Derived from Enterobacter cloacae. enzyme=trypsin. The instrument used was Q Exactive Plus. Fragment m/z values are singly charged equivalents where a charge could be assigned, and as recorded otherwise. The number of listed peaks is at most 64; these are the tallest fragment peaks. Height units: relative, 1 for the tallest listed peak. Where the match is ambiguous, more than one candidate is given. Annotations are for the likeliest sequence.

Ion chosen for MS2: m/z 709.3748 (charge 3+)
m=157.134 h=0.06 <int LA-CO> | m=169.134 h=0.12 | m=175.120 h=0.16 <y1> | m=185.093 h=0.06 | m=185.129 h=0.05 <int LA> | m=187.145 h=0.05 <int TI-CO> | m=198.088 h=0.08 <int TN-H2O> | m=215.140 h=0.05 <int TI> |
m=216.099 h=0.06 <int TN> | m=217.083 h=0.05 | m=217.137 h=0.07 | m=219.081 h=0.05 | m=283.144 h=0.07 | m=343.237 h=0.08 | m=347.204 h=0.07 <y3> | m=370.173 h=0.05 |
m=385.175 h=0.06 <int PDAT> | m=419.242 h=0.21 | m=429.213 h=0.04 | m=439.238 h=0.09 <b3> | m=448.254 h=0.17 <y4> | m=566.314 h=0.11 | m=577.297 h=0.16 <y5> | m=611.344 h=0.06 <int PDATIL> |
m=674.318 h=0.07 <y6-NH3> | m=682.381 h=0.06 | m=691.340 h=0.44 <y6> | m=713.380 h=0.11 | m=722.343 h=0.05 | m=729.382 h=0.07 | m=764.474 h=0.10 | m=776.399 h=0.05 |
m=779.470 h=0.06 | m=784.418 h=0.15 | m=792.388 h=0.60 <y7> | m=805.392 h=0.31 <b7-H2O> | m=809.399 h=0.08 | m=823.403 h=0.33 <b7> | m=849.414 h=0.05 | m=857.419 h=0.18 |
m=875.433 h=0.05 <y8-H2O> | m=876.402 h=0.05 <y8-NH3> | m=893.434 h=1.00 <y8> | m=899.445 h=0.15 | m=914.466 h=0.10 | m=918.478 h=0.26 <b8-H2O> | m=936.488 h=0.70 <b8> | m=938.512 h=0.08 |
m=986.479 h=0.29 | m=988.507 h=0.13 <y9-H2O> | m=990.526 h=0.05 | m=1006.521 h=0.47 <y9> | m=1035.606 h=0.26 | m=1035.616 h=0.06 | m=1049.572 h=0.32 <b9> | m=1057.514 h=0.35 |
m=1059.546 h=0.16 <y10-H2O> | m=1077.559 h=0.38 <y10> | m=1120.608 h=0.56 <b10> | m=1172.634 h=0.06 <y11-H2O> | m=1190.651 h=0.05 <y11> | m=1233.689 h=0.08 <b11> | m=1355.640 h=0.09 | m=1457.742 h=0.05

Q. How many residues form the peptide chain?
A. 19 residues long.

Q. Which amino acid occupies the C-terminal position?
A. That is arginine (R).

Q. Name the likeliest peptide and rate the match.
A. KYFPDATILALTTNETTAR (confidence 99%)

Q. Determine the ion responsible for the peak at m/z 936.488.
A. For m/z 936.488, the assignment is b8: the first 8 residues (KYFPDATI), charge 1+.